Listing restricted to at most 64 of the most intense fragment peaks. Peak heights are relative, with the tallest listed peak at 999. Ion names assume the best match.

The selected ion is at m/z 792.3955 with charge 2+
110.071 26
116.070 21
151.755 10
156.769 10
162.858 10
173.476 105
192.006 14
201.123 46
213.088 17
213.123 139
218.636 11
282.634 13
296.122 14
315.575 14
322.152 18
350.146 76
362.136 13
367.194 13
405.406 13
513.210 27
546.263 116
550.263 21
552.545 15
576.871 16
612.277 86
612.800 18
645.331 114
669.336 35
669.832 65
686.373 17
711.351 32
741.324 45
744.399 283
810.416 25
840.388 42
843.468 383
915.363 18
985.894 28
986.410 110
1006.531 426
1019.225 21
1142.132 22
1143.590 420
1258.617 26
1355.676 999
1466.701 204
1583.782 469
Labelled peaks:
y5: 546.263
y6: 645.331
y7: 744.399
y8: 843.468
y9: 1006.531
y10: 1143.590
y11: 1258.617
y12: 1355.676
b6: 741.324
b7: 840.388
y12-H2O++: 669.336
y13-H2O: 1466.701
a2: 201.123
parent: 1583.782
internal PD: 213.088
internal PDH: 350.146
internal PDHY: 513.210
internal PDHYV: 612.277
internal PDHYVV: 711.351
immonium H: 110.071
Peptide call: VEPDHYVVVGAQRD [0.99]
PTMs: none; Calculated monoisotopic mass: 1582.7740 Da; Explained intensity: 83%; Bond coverage: 8 of 13; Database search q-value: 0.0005; Protein: Transferrin receptor protein 1 (TFRC, P02786); Location: 397-410; Measured neutral mass: 1582.776 Da

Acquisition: organism=Homo sapiens. Conditions of this sample: material: B lymphoblastoid cells (EBV-transformed), HLA-DQ8 immunopurified peptides; extract: anti-HLA-DQ immunoaffinity, acid elution. Protease: none. The mass spectrometer was Orbitrap Fusion.